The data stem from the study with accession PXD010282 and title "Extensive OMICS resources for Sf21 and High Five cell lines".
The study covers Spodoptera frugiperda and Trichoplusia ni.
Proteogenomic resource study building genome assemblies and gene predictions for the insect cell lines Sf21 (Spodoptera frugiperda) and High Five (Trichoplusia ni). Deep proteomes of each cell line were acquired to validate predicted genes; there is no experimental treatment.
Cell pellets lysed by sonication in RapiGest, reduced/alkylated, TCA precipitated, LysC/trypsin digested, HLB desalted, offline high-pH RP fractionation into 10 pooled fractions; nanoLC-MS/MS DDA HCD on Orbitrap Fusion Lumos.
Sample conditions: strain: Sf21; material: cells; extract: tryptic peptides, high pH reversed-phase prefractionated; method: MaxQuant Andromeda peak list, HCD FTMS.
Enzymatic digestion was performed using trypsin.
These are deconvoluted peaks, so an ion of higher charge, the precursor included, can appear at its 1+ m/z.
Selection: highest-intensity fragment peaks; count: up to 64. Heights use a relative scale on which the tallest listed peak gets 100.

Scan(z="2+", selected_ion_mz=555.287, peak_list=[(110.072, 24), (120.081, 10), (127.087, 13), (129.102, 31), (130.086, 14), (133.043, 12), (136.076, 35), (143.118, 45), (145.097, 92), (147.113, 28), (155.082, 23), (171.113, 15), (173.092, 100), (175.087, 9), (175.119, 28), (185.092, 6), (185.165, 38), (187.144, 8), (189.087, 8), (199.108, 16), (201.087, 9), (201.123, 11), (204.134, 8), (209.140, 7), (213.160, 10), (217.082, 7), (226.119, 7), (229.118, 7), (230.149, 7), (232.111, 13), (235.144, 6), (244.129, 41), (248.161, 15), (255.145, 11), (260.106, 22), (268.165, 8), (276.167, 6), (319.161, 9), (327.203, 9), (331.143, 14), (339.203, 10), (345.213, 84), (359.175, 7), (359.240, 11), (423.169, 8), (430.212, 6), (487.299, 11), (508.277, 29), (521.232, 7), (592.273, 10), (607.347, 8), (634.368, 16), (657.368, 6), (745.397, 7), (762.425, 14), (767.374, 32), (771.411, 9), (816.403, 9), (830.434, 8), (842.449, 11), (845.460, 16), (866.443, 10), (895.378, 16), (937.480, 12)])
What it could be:
1. TAAVC(+57.02)VYPTK - 0.99
Mods: carbamidomethylation on C5
Molecular formula: C49H80N12O15S
Calculated mass: 1108.5587 Da
Neutral mass: 1108.559 Da
Stretches of unproven order: T1-A2
Interpreted peaks: y1-H2O 129.102, y1-NH3 130.086, C(cam) immonium 133.043, Y immonium 136.076, int(AV-CO) 143.118, a2 145.097, y1 147.113, b2-H2O 155.082, int(AV) 171.113, b2 173.092, int(PT) 199.108, b3-H2O 226.119, y2-H2O 230.149, int(VC(+57.02)-CO) 232.111, b3 244.129, y2 248.161, int(VC(+57.02)) 260.106, y3-H2O 327.203, int(AVC(+57.02)) 331.143, y3 345.213, int(VC(+57.02)V) 359.175, int(C(+57.02)VY) 423.169, int(AVC(+57.02)V) 430.212, y4 508.277, y5 607.347, y6 767.374, y7 866.443, y8 937.480